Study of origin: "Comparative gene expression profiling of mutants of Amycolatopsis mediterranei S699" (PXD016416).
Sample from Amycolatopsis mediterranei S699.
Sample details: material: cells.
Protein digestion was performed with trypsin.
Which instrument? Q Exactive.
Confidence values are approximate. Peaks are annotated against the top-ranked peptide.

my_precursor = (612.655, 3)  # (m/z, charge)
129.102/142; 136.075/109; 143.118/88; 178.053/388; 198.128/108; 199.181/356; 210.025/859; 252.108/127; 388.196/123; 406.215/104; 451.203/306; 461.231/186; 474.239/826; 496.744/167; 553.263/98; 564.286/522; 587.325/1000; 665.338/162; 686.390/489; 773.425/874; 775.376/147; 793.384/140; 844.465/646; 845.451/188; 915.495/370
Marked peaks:
  252.11 b2
  388.20 b7-H2O++
  451.20 b4
  461.23 b8++
  474.24 y4
  496.74 b9++
  564.29 b5
  587.33 y5
  665.34 b6
  686.39 y6
  773.43 y7
  775.38 b7-H2O
  793.38 b7
  844.47 y8
  915.50 y9
Proposed peptide: NHQALTQQAASVIGNQR
Match confidence: 99%
Monoisotopic mass: 1834.9398 Da
Intensity explained: 71%
Backbone bonds with an ion: 11 of 16
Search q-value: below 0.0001
From protein: Phage shock protein A (RAM_32210, A0A9R0P280)
Protein positions: 40-56
Order taken from the database: N1-H2, Q3-A4, G14-R17